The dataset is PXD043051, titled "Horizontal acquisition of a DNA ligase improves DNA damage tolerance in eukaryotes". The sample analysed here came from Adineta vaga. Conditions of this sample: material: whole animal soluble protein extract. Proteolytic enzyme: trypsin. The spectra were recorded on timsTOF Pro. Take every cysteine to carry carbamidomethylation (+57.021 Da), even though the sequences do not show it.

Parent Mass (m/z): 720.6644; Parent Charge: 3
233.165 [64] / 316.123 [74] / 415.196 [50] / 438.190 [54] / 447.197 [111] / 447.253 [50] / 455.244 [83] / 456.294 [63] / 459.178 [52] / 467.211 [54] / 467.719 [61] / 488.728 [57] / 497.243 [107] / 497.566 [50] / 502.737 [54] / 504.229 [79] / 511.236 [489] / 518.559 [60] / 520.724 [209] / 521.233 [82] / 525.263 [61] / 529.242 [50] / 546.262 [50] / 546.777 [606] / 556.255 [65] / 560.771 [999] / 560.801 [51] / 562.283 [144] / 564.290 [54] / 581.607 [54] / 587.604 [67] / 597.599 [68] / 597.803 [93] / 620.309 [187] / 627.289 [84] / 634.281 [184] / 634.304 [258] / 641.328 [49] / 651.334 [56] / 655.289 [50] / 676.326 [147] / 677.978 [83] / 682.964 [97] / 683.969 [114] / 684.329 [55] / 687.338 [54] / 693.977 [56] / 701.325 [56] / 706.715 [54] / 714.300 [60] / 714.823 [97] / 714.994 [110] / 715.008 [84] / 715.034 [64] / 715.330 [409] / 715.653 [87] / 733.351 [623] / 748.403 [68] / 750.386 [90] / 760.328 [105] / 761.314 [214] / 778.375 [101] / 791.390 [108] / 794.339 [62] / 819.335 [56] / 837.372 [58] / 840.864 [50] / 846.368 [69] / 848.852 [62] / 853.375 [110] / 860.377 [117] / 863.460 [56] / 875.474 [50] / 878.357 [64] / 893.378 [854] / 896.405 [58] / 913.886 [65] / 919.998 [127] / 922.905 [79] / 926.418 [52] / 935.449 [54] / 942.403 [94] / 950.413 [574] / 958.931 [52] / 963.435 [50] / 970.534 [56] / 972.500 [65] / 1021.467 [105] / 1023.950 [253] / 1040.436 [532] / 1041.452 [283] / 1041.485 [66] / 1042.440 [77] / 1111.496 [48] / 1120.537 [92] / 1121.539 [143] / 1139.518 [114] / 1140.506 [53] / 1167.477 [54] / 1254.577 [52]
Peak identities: 447.253 y4; 562.283 y5; 676.326 y6; 733.351 y7; 893.378 y8; 447.197 y8++; 1040.436 y9; 520.724 y9++; 1139.518 y10; 627.289 y11++; 760.328 y13++; 853.375 y14++; 950.413 y16++; 1023.950 y17++; 682.964 y17+++; 455.244 b4; 641.328 b5; 778.375 b6; 1021.467 b8; 511.236 b8++; 1120.537 b9; 560.771 b9++; 634.304 b10++; 715.330 y7-H2O; 438.190 y8-H2O++; 848.852 b14-NH3++; 233.165 a2; 750.386 a6; 714.994 prec-NH3+++
Call: IFGHWHENVFCGNDQTAK
Chance of being right: 0.99
Modifications: only the fixed ones
Elemental formula: C96H134N28O28S
Monoisotopic mass: 2158.9643 Da
Precursor mass error: +3.3 ppm
Measured neutral mass: 2158.971 Da
Order not fixed by the main ion series: G3-H4, Q15-K18